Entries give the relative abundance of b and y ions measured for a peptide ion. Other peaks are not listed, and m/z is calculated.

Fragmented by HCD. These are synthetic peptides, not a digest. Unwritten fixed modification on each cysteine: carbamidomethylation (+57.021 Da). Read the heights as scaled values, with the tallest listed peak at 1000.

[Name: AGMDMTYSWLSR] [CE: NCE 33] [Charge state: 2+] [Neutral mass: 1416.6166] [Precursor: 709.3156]
129.066(40) [b2]  175.119(210) [y1]  260.106(60) [b3]
262.151(220) [y2]  375.133(340) [b4]  375.235(270) [y3]
506.174(20) [b5]  561.314(320) [y4]  607.221(20) [b6]
648.346(640) [y5]  811.410(850) [y6]  912.457(1000) [y7]
1043.498(520) [y8]  1158.525(650) [y9]  1289.565(20) [y10]
1346.587(20) [y11]

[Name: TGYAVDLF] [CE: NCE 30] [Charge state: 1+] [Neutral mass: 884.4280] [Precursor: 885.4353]
159.076(30) [b2]  166.086(20) [y1]  279.170(110) [y2]
322.140(1000) [b3]  393.177(820) [b4]  394.197(30) [y3]
492.245(200) [b5]  607.272(250) [b6]  720.356(60) [b7]

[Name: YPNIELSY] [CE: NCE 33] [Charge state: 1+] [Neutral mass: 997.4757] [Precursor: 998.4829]
182.081(30) [y1]  261.123(450) [b2]  269.113(100) [y2]
375.166(1000) [b3]  382.197(30) [y3]  488.250(510) [b4]
511.240(20) [y4]  617.293(680) [b5]  730.377(190) [b6]
817.409(70) [b7]  835.420(80) [y7]

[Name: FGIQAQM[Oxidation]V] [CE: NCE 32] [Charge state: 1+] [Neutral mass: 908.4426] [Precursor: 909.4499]
118.086(40) [y1]  205.097(200) [b2]  265.122(1000) [y2]
318.181(350) [b3]  393.180(450) [y3]  446.240(500) [b4]
464.217(210) [y4]  517.277(500) [b5]  592.276(130) [y5]
645.336(270) [b6]  792.371(100) [b7]

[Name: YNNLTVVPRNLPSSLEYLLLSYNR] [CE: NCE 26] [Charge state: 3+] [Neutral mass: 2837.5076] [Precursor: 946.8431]
175.119(20) [y1]  278.114(240) [b2]  289.162(30) [y2]
392.156(220) [b3]  452.225(110) [y3]  505.241(120) [b4]
539.257(330) [y4]  606.288(40) [b5]  642.857(30) [b11++]
652.341(300) [y5]  705.357(40) [b6]  765.425(260) [y6]
777.912(50) [y13++]  778.415(40) [b14++]  804.425(30) [b7]
834.957(20) [b15++]  878.509(140) [y7]  891.475(10) [y15++]
899.478(80) [b16++]  969.526(20) [y16++]  981.010(90) [b17++]
1018.052(620) [y17++]  1037.552(100) [b18++]  1041.573(170) [y8]
1067.586(430) [y18++]  1094.094(50) [b19++]  1117.121(450) [y19++]
1150.636(20) [b20++]  1167.644(1000) [y20++]  1170.615(100) [y9]
1171.622(60) [b10]  1224.187(210) [y21++]  1281.208(220) [y22++]
1283.699(20) [y10]  1284.706(90) [b11]  1338.229(40) [y23++]
1370.731(30) [y11]  1457.763(20) [y12]  1554.816(70) [y13]
1555.823(50) [b14]

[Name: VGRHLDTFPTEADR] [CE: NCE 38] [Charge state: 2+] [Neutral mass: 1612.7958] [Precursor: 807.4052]
175.119(1000) [y1]  313.198(460) [b3]  361.183(270) [y3]
390.212(70) [b7++]  450.257(60) [b4]  563.341(90) [b5]
591.273(60) [y5]  678.368(790) [b6]  688.326(370) [y6]
835.394(190) [y7]  926.484(270) [b8]  936.442(820) [y8]
1051.469(390) [y9]  1164.553(220) [y10]  1253.627(120) [b11]
1301.612(230) [y11]  1439.691(290) [b13]

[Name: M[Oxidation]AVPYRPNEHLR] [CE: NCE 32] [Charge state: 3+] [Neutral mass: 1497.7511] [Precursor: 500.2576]
175.119(50) [y1]  219.080(100) [b2]  318.148(90) [b3]
425.262(20) [y3]  542.786(30) [y8++]  591.312(1000) [y9++]
640.847(160) [y10++]  676.365(90) [y11++]  765.400(50) [y6]

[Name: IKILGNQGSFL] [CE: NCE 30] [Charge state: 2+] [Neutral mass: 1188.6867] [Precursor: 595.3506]
132.102(530) [y1]  242.186(370) [b2]  279.170(1000) [y2]
355.270(400) [b3]  366.202(40) [y3]  412.753(30) [b8++]
423.224(30) [y4]  456.269(80) [b9++]  468.354(260) [b4]
525.376(50) [b5]  551.282(120) [y5]  639.419(50) [b6]
665.325(20) [y6]  722.347(90) [y7]  767.477(90) [b7]
824.499(110) [b8]  835.431(70) [y8]  911.531(570) [b9]
948.515(70) [y9]  1058.599(290) [b10]  1076.610(80) [y10]

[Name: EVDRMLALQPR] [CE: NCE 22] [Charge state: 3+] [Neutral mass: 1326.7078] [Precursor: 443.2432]
136.589(20) [y2++]  175.119(40) [y1]  200.619(20) [y3++]
229.118(20) [b2]  257.161(140) [y4++]  272.172(460) [y2]
292.679(50) [y5++]  316.147(10) [b5++]  372.689(20) [b6++]
400.230(540) [y3]  408.208(20) [b7++]  492.792(40) [y8++]
500.246(10) [b4]  513.314(720) [y4]  550.306(470) [y9++]
584.352(1000) [y5]  599.840(60) [y10++]  631.287(60) [b5]
697.436(90) [y6]  744.371(40) [b6]  815.408(80) [b7]
928.492(20) [b8]

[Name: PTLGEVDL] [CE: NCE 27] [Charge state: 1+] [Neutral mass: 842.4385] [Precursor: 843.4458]
132.102(30) [y1]  199.108(60) [b2]  247.129(40) [y2]
312.192(80) [b3]  346.197(50) [y3]  369.213(100) [b4]
498.256(680) [b5]  532.261(100) [y5]  597.324(1000) [b6]
645.345(230) [y6]  712.351(800) [b7]  746.393(40) [y7]

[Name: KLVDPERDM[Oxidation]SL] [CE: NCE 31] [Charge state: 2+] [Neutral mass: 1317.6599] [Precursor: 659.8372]
219.134(20) [y2]  242.186(100) [b2]  341.255(120) [b3]
366.169(10) [y3]  432.200(30) [y7++]  456.282(330) [b4]
550.774(20) [b9++]  594.290(40) [b10++]  637.297(30) [y5]
863.393(1000) [y7]  953.505(20) [b8]  978.420(310) [y8]
1077.488(350) [y9]  1190.572(170) [y10]

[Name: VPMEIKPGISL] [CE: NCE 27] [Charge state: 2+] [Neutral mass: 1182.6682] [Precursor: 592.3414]
132.102(30) [y1]  197.128(70) [b2]  219.134(60) [y2]
328.169(10) [b3]  457.212(40) [b4]  483.278(30) [b9++]
486.292(70) [y5]  494.281(30) [y9++]  526.794(30) [b10++]
542.807(1000) [y10++]  614.387(60) [y6]  698.391(20) [b6]
727.471(80) [y7]  856.514(150) [y8]  965.549(40) [b9]
987.554(190) [y9]  1084.607(50) [y10]